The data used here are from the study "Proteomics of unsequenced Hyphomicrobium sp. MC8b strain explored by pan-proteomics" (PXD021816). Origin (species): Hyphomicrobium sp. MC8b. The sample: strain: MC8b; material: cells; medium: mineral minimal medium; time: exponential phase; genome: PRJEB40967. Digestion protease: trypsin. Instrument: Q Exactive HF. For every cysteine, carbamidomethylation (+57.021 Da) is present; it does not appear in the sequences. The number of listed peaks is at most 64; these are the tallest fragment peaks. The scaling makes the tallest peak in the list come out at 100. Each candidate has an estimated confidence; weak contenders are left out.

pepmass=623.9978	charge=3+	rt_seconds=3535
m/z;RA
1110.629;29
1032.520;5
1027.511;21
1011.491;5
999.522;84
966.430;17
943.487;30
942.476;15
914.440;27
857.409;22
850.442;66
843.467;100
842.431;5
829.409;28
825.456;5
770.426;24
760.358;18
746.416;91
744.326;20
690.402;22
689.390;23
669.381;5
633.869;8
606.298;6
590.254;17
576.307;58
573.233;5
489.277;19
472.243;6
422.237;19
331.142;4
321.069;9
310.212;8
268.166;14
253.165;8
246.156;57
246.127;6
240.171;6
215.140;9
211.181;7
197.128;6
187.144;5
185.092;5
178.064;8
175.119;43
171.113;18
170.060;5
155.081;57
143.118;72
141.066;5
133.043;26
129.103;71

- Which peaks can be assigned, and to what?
  y1 +R 175.119
y4 +SNI 489.277
y5 +S 576.307
y6 +L 689.390
y7 +G 746.416
y8 +P 843.467
y8^2 422.237
y11 +PGI 1110.629
y12^2 +R 633.869
y13^2 +L 690.402
y14^2 +C 770.426
y15^2 +C 850.442
b2 +GI 171.113
b3 +C 331.142
b6 +CLR 760.358
b7 +P 857.409
b8 +G 914.440
b9 +I 1027.511
y4-NH3 472.243
y8-H2O 825.456
a2 143.118
a9 999.522
int PG 155.081
int PGI 268.166
int CC 321.069
int CCLR 590.254
imm. C(cam) 133.043

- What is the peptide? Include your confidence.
  GICCLRPGIPGLSSNIR
Match probability: 99%
Other candidates: none

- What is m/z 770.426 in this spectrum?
  That peak, m/z 770.426, is y14^2: the last 14 residues (CLRPGIPGLSSNIR), charge 2+.